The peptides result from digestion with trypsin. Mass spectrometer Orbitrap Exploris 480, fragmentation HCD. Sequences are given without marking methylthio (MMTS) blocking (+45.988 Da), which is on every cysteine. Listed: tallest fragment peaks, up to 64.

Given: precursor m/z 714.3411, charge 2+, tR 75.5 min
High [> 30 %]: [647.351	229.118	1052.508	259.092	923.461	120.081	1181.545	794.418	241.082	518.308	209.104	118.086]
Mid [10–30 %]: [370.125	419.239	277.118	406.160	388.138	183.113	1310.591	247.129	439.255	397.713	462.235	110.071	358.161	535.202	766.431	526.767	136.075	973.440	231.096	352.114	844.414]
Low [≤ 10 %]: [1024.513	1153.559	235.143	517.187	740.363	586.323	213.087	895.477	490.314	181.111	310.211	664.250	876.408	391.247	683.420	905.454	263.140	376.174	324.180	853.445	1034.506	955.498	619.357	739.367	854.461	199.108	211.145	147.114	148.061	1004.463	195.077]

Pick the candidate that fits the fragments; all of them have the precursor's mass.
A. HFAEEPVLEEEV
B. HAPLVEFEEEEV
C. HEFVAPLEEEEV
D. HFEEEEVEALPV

HAPLVEFEEEEV (B). Matched b and y ions by option: 8 for A, 15 for B, 10 for C and 2 for D.

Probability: 0.99
Labelled peaks: 110.071 = imm. H, 118.086 = y1, 120.081 = imm. F, 181.111 = a2, 209.104 = b2, 211.145 = internal PL, 229.118 = y2-18, 231.096 = internal EE-28, 241.082 = internal EE-18, 247.129 = y2, 259.092 = internal EE, 277.118 = internal EF, 310.211 = internal PLV, 324.180 = b6^2, 358.161 = y3-18, 370.125 = internal EEE-18, 376.174 = y3, 388.138 = internal EEE, 391.247 = a4, 397.713 = b7^2, 406.160 = internal EFE, 419.239 = b4, 439.255 = internal PLVE, 462.235 = b8^2, 490.314 = a5, 518.308 = b5, 535.202 = internal EFEE, 586.323 = internal PLVEF, 619.357 = a6, 647.351 = b6, 794.418 = b7, 905.454 = b8-18, 923.461 = b8, 1024.513 = a9, 1052.508 = b9, 1153.559 = a10, 1181.545 = b10, 1310.591 = b11